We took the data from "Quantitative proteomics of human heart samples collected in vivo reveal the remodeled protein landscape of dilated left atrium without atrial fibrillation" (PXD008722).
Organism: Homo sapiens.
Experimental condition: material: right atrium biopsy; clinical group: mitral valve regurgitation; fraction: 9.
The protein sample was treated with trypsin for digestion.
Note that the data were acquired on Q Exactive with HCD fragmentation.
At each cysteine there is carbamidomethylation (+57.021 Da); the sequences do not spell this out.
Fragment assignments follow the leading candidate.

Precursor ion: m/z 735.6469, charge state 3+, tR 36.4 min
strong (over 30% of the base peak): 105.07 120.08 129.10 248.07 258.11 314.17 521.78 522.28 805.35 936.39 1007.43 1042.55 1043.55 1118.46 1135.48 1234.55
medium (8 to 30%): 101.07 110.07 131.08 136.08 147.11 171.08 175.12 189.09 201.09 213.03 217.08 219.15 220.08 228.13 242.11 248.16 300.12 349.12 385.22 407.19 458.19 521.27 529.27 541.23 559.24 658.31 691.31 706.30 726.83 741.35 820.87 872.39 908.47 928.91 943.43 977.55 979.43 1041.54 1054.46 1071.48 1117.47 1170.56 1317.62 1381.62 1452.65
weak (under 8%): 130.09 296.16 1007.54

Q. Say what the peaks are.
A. 147.11 -> y1+, 248.16 -> y2+, 385.22 -> y3+, 529.27 -> y5+, 658.31 -> y6+, 805.35 -> y7+, 936.39 -> y8+, 1007.43 -> y9+, 1135.48 -> y10+, 1234.55 -> y11+, 1381.62 -> y12+, 691.31 -> y12++, 1452.65 -> y13+, 726.83 -> y13++, 820.87 -> y15++, 928.91 -> y17++, 979.43 -> y18++, 248.07 -> b2+, 349.12 -> b3+, 129.10 -> y1-H2O+, 130.09 -> y1-NH3+, 741.35 -> y7-CH4SO+, 872.39 -> y8-CH4SO+, 943.43 -> y9-CH4SO+, 1071.48 -> y10-CH4SO+, 1117.47 -> y10-H2O+, 1118.46 -> y10-NH3+, 559.24 -> y10-H2O++, 1170.56 -> y11-CH4SO+, 1317.62 -> y12-CH4SO+, 220.08 -> a2+, 171.08 -> internal-TS-H2O, 189.09 -> internal-TS, 217.08 -> internal-SE, 228.13 -> internal-VQ, 407.19 -> internal-STAF, 101.07 -> immonium Q, 110.07 -> immonium H, 120.08 -> immonium F

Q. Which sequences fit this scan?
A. SCTSESTAFVQAMM[Oxidation]EGSHTK 0.98

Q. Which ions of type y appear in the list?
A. y1, y2, y3, y5, y6, y7, y8, y9, y10, y11, y12, y13, y15, y17 and y18.

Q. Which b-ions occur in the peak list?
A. b2 and b3.